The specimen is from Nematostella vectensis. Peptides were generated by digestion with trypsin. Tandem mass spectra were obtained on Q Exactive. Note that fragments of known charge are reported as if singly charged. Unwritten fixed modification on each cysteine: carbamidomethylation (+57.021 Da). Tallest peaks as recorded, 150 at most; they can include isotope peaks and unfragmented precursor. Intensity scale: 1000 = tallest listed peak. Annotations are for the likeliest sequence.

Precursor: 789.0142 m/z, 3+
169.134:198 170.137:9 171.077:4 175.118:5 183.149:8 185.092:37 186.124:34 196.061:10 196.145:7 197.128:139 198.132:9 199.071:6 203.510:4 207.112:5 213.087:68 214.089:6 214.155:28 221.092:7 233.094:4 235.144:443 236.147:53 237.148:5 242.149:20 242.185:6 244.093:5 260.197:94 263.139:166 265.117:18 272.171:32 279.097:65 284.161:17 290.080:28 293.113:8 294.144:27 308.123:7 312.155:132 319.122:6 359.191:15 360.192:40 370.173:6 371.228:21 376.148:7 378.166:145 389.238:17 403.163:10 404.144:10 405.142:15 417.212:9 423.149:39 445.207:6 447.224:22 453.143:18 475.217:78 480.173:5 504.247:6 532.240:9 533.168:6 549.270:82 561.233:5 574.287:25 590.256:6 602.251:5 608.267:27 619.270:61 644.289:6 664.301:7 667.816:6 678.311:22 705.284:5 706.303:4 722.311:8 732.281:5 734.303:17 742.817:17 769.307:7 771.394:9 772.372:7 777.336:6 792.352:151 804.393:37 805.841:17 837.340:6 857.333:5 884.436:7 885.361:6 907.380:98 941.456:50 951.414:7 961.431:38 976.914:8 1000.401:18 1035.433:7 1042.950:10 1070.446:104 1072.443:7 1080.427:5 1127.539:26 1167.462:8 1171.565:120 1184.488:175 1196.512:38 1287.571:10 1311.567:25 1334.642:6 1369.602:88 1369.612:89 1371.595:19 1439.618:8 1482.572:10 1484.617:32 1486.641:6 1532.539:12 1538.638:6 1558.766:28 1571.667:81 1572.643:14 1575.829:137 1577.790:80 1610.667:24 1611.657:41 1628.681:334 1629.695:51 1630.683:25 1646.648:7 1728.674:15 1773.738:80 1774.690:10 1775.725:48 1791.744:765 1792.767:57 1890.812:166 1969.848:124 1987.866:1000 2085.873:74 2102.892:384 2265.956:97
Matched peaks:
169.13  int(PV-CO)
170.14  int(PV-CO) isotope
185.09  int(DP-CO)
186.12  int(GK)
197.13  int(PV)
198.13  int(PV) isotope
213.09  int(DP)
214.09  int(DP) isotope
221.09  int(YG)
235.14  a_2
236.15  a_2 isotope
237.15  a_2 2nd isotope
242.19  y_2-H2O
244.09  int(NE)
260.20  y_2
263.14  b_2
279.10  int(YD)
290.08  int(EC)
308.12  int(YGS)
312.16  int(DPV)
360.19  int(PVY)
371.23  y_3-H2O
376.15  int(YDP)
378.17  b_3
389.24  y_3
403.16  int(CEL)
417.21  int(PVYG)
423.15  int(YGSD)
447.22  a_4
475.22  b_4
504.25  int(PVYGS)
532.24  y_4-NH3
533.17  int(NECE)
549.27  y_4
574.29  b_5
619.27  int(PVYGSD)
678.31  y_5
734.30  y_12-NH3^2
742.82  y_12^2
777.34  y_13-H2O^2
792.35  y_6
805.84  y_14-H2O^2
907.38  y_7
1035.43  b_10-H2O
1042.95  y_18-H2O^2
1070.45  y_8
1167.46  y_9-NH3
1184.49  y_9
1369.60  y_11
1484.62  y_12
1571.67  y_13
1610.67  y_14-H2O
1611.66  y_14-NH3
1628.68  y_14
1629.70  y_14 isotope
1773.74  y_15-H2O
1791.74  y_15
1890.81  y_16
1969.85  y_17-H2O
1987.87  y_17
2085.87  y_18-NH3
2102.89  y_18
2265.96  y_19
Rank 1: VYDPVYGSDGKNYDNECELK
ID confidence: 99%
Molecular formula: C102H149N25O38S; Calculated mass: 2364.0216 Da; Matched intensity: 81%; Cleavages seen: 17 of 19; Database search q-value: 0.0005; Observed mass: 2364.021 Da; Residues whose order the peaks leave open: G10-K11, L19-K20